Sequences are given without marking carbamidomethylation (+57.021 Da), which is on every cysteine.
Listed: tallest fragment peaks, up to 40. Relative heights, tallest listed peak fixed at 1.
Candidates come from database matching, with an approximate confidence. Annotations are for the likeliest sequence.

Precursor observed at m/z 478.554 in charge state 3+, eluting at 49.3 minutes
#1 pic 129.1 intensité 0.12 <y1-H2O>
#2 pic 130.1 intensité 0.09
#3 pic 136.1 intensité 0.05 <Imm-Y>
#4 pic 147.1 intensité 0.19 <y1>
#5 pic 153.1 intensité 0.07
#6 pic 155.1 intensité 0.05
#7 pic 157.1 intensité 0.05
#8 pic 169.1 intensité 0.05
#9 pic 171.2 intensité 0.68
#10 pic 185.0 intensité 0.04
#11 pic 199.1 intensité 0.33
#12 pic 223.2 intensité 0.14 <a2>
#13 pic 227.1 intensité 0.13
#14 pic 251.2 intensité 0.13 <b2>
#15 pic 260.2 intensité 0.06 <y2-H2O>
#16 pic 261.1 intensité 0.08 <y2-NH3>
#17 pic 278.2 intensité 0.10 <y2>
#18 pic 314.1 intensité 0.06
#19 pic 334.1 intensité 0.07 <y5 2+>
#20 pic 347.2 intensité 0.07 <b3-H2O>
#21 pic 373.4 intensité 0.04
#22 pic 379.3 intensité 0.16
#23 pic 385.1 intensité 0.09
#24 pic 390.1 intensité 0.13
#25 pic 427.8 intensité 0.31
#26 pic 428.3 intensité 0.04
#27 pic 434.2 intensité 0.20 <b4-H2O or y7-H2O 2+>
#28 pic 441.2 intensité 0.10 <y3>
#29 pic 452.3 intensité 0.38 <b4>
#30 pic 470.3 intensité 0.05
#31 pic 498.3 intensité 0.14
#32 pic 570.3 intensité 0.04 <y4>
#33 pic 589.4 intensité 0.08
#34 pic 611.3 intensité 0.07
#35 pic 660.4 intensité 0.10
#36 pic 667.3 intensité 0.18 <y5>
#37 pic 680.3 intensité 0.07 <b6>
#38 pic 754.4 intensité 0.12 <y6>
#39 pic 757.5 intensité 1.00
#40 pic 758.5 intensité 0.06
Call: HINSPMSPEYMK (99%)
Backbone bonds with an ion: 8 of 11

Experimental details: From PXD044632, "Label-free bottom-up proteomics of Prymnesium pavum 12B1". The sample was taken from Prymnesium parvum. Conditions of this sample: strain: 12B1; material: lyophilized cell pellet; extract: tryptic peptides (urea/SDS lysate). Proteolytic enzyme: trypsin. Measured on Orbitrap Fusion (HCD). MS2 resolution: low (0.5 m/z tolerance).